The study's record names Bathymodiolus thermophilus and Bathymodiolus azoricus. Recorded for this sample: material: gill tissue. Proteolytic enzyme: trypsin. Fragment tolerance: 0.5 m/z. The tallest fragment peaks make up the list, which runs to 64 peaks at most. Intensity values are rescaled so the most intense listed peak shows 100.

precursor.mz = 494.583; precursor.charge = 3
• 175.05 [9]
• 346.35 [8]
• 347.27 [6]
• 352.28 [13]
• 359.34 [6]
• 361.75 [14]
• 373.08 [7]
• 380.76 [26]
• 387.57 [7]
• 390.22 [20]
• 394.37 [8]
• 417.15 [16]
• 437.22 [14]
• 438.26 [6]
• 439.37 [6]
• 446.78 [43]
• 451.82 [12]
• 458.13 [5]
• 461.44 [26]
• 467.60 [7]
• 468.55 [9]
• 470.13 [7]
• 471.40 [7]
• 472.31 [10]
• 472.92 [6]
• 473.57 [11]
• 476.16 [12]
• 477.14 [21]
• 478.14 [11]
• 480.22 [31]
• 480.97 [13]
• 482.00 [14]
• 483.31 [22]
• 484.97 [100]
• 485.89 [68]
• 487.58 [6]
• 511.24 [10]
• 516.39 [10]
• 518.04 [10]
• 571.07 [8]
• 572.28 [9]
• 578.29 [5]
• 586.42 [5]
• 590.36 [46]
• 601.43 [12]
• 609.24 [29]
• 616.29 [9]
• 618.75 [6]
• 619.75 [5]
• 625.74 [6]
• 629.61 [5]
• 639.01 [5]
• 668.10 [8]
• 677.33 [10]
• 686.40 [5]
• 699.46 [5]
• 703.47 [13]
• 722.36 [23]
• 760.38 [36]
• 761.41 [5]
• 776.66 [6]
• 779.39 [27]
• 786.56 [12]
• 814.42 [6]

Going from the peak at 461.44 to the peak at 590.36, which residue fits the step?
They sit 128.92 apart, and that matches glutamate (E) (residue mass 129.04).

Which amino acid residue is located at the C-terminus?
R = arginine.

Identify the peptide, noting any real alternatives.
{"HVSGEVIGLENDGR": "99%"}

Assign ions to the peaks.
| m/z | ion |
|---|---|
| 590.36 | y5 |
| 446.78 | b9 2+ |
| 760.38 | y7 |
| 609.24 | b6 |
| 779.39 | b8 |
| 380.76 | y7 2+ |
| 461.44 | y4 |
| 722.36 | b7 |
| 390.22 | b8 2+ |
| 437.22 | y8 2+ |
| 361.75 | b7 2+ |
| 703.47 | y6 |
| 352.28 | y6 2+ |
| 511.24 | b10 2+ |
| 572.28 | y5-H2O |
| 175.05 | y1 |
| 625.74 | b12 2+ |
| 686.40 | y6-NH3 |

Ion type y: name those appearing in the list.
y1, y4, y5, y6, y7 and y8.

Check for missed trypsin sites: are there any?
There are none.

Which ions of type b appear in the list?
b6, b7, b8, b9, b10 and b12.

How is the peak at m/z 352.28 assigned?
m/z: 352.28 | Ion: y6 2+ | Description: the last 6 residues (LENDGR), charge 2+